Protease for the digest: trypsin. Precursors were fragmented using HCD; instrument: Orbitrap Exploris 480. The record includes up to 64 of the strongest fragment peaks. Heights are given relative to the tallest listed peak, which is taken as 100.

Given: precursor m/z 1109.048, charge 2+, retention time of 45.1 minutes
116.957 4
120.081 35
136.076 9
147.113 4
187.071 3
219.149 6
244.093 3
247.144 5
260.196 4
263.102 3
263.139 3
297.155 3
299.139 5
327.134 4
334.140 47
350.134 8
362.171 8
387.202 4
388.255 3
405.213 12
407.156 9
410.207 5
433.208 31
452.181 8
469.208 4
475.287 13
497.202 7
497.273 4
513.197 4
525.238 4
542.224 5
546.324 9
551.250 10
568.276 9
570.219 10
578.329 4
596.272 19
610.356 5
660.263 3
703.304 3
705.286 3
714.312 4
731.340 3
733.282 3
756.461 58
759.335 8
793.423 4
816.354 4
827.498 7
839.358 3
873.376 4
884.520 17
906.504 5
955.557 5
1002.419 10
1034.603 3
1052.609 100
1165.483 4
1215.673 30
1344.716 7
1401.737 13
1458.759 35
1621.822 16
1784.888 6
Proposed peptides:
1. ADFVYYGGEYPAGAPLASQIK | 0.99
PTMs: none | Calculated mass: 2216.0790 Da | Intensity explained: 87% | Cleavages seen: 18 of 20 | From protein: Branched-chain amino acid ABC transporter substrate-binding protein (C0Q91_25565, A0A2A2UM29) | Protein's organism: Streptomyces albidoflavus
Identified fragments: 120.081 (Imm-F), 136.076 (Imm-Y), 147.113 (y1), 187.071 (b2), 219.149 (int. FV-CO), 244.093 (int. GGE), 247.144 (int. FV), 260.196 (y2), 263.102 (int. DF), 263.139 (int. VY), 297.155 (int. PAGA), 299.139 (int. YY-CO), 327.134 (int. YY), 334.140 (b3), 350.134 (int. GEY), 362.171 (int. DFV), 388.255 (y3), 405.213 (a4), 407.156 (int. YGGE), 410.207 (int. FVY), 433.208 (b4), 475.287 (y4), 497.273 (int. PLASQ), 525.238 (int. DFVY), 546.324 (y5), 568.276 (a5), 596.272 (b5), 610.356 (int. PLASQI), 731.340 (a6), 756.461 (y7), 759.335 (b6), 816.354 (b7), 827.498 (y8), 873.376 (b8), 884.520 (y9), 955.557 (y10), 1002.419 (b9), 1034.603 (y11-H2O), 1052.609 (y11), 1165.483 (b10), 1215.673 (y12), 1344.716 (y13), 1401.737 (y14), 1458.759 (y15), 1621.822 (y16), 1784.888 (y17)